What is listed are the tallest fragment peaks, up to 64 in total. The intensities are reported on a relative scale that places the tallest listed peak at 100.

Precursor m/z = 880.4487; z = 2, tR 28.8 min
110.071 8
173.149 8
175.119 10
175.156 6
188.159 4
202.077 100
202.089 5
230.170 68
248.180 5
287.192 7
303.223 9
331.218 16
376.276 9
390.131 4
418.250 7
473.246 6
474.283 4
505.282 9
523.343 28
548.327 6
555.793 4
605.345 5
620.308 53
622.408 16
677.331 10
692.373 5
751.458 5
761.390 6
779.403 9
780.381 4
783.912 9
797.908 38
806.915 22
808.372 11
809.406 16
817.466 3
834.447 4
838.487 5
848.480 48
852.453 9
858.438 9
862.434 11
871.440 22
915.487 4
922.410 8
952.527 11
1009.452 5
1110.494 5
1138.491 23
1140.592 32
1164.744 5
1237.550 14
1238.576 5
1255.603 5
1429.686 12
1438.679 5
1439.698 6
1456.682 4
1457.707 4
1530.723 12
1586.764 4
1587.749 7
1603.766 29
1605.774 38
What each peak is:
m/z 523.343: y2 +K(tmt)F
m/z 622.408: y3 +V
m/z 751.458: y4 +E
m/z 838.487: y5 +S
m/z 952.527: y6 +N
m/z 1140.592: y8 +GM
m/z 1255.603: y9 +D
m/z 1429.686: y11 +SS
m/z 331.218: b1 +(tmt)-T
m/z 418.250: b2 +S
m/z 505.282: b3 +S
m/z 620.308: b4 +D
m/z 677.331: b5 +G
m/z 808.372: b6 +M
m/z 922.410: b7 +N
m/z 1009.452: b8 +S
m/z 1138.491: b9 +E
m/z 1237.550: b10 +V
m/z 797.908: b11(2+) +K(tmt)
m/z 1238.576: y9-NH3
m/z 303.223: a1
m/z 780.381: a6
m/z 1110.494: a9
m/z 871.440: precursor-H2O(2+)
m/z 230.170: tag ion
Peptide matches:
1. (tmt)-TSSDGMNSEVK(tmt)F (prob. 99%)
Theoretical neutral mass: 1758.8864 Da; Share of listed intensity explained: 48%; Bonds covered: 11 of 11; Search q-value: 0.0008; Measured neutral mass: 1758.883 Da

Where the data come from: Organism: Chryseobacterium sp. P567. Sample conditions: strain: WX1; material: cells; time: 24 h; medium: doxycycline degradation medium. The protein sample was treated with trypsin for digestion. These are HCD spectra acquired on Orbitrap Exploris 480.